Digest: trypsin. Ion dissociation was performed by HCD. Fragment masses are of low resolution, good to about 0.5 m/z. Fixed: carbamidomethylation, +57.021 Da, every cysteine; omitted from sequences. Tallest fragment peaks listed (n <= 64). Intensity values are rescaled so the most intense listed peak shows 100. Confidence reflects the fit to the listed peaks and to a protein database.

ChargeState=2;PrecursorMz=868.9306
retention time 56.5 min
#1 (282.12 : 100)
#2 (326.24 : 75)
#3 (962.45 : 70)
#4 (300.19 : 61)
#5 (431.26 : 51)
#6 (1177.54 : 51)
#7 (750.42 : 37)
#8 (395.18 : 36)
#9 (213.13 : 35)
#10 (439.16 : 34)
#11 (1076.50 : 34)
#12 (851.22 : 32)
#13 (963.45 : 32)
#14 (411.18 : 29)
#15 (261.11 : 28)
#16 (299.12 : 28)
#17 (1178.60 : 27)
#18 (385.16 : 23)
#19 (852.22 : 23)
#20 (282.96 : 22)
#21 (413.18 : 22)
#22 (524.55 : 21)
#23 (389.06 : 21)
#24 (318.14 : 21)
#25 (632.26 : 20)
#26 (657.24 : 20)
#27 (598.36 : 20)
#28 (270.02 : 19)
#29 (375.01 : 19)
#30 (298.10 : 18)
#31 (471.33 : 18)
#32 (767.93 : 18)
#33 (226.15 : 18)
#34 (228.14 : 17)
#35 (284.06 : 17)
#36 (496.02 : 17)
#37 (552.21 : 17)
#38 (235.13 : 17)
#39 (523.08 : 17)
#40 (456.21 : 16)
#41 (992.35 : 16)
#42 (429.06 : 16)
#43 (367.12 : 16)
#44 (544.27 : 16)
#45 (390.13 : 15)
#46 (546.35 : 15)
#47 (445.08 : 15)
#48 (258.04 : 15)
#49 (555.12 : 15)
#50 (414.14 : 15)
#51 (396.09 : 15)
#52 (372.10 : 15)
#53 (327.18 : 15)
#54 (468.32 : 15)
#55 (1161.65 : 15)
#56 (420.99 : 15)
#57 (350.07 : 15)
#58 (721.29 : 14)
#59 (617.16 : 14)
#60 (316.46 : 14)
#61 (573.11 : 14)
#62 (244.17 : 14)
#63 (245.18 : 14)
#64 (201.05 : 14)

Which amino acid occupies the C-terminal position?
R (arginine).

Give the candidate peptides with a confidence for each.
#1 DPSIFTNPDVFDITR, probability 99%

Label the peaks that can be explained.
b2 (213.13); b3-H2O (282.12); b3 (300.19); a4 (385.16); b4-H2O (395.18); b4 (413.18); y6 (750.42); y8 (962.45); y8 M+1 (963.45); y9 (1076.50); y10 (1177.54); y10 M+1 (1178.60)

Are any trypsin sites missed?
Count: 0.